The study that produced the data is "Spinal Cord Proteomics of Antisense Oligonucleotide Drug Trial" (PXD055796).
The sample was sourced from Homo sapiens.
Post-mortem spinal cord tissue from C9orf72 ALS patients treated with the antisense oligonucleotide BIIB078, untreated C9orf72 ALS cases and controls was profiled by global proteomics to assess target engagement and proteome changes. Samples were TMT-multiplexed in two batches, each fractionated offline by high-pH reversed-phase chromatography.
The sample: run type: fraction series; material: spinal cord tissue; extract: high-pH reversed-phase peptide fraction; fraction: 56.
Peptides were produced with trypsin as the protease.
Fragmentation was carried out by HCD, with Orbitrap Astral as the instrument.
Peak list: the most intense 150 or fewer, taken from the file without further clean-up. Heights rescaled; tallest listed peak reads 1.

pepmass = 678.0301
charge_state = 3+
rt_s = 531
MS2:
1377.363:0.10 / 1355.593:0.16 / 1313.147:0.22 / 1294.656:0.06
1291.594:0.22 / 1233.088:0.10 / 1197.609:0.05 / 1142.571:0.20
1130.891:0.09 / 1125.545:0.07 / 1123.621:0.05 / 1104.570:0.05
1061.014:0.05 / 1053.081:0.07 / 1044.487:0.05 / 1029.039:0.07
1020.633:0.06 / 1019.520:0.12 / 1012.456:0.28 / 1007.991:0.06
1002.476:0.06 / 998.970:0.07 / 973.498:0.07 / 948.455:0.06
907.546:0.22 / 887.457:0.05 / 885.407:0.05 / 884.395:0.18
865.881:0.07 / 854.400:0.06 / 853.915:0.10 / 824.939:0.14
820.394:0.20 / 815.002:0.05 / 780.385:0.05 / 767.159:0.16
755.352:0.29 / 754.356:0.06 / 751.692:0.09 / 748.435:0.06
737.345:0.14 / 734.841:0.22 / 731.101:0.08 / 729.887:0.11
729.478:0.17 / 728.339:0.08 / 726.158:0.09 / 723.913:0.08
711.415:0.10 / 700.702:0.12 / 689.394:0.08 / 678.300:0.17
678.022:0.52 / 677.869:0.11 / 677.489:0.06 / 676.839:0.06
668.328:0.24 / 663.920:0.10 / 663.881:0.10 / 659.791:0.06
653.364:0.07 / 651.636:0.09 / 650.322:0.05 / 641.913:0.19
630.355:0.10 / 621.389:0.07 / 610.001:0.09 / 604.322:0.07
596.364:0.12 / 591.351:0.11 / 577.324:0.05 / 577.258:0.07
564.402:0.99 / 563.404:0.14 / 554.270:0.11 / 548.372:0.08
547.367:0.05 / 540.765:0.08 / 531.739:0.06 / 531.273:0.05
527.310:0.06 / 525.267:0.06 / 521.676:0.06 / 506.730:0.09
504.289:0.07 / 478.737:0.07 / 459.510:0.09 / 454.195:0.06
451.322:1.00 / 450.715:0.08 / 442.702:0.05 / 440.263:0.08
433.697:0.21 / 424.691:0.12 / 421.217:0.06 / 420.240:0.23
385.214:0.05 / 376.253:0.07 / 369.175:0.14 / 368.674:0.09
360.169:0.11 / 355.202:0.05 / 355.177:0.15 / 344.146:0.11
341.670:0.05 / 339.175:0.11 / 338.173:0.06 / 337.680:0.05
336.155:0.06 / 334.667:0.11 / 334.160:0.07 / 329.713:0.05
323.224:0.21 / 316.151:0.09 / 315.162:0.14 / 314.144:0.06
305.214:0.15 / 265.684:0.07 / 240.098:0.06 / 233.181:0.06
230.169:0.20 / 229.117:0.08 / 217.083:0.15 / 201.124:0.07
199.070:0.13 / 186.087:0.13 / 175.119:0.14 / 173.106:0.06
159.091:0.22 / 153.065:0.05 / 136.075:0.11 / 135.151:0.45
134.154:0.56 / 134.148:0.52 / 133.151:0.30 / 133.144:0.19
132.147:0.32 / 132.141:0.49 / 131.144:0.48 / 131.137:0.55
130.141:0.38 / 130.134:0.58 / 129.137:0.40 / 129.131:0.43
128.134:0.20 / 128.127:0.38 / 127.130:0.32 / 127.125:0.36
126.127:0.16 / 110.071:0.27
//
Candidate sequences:
1. [TMTpro]-DM[Oxidation]TSEQLDDILK[TMTpro]: very strong
Modified residues: a TMTpro tag on the N-terminus, oxidation on M2 and a TMTpro tag on K12
Formula: C74[13C]14H148N16[15N]4O31S
Share of listed intensity explained: 52%
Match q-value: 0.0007
Taxon: Homo sapiens
Order not fixed by the main ion series: M2-T3
Assigned peaks: 451.322 = y1; 564.402 = y2; 907.546 = y5; 1020.633 = y6; 420.240 = b1; 668.328 = b3; 755.352 = b4; 884.395 = b5; 1012.456 = b6; 1125.545 = b7; 1355.593 = b9; 547.367 = y2-17; 630.355 = y8-18^2; 604.322 = b3-64; 650.322 = b3-18; 737.345 = b4-18; 820.394 = b5-64; 948.455 = b6-64; 1291.594 = b9-64; 344.146 = internal LDD; 305.214 = tag ion; 126.127 = reporter; 127.125 = reporter; 127.130 = reporter; 128.127 = reporter; 128.134 = reporter; 129.131 = reporter; 129.137 = reporter; 130.134 = reporter; 130.141 = reporter; 131.137 = reporter; 131.144 = reporter; 132.141 = reporter; 132.147 = reporter; 133.144 = reporter; 133.151 = reporter; 134.148 = reporter; 134.154 = reporter; 135.151 = reporter